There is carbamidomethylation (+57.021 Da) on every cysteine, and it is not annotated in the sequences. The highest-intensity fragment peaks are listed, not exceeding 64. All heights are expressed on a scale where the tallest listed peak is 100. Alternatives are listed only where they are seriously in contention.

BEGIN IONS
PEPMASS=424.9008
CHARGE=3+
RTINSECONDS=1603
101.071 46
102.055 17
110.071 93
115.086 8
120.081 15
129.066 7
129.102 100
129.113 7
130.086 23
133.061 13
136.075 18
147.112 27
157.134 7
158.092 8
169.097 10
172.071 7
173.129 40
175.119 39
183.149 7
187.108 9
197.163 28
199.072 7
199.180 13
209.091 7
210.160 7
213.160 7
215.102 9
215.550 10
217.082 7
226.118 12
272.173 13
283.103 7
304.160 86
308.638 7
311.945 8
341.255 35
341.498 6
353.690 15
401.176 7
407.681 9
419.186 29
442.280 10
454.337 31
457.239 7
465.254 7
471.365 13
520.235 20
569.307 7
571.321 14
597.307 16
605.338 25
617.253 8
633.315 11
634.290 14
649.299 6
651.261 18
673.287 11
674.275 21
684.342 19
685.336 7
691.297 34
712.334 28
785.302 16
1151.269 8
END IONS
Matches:
1. KVLIQGNTDER (prob. 99%)
Mods: none; Elemental formula: C53H93N17O19; Precursor mass error: -2.2 ppm; Share of listed intensity explained: 35%; Bond coverage: 7 of 10
Assignments: 101.071 is Q immonium; 102.055 is E immonium; 129.113 is R immonium; 158.092 is y1-NH3; 175.119 is y1; 210.160 is b2-H2O; 304.160 is y2; 308.638 is y5-H2O^2; 341.255 is b3; 401.176 is y3-H2O; 419.186 is y3; 454.337 is b4; 520.235 is y4; 617.253 is y5-NH3; 673.287 is y6-H2O; 674.275 is y6-NH3; 691.297 is y6

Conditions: The sample was digested using trypsin. Peptides were fragmented with HCD and the spectra were recorded on Q Exactive HF.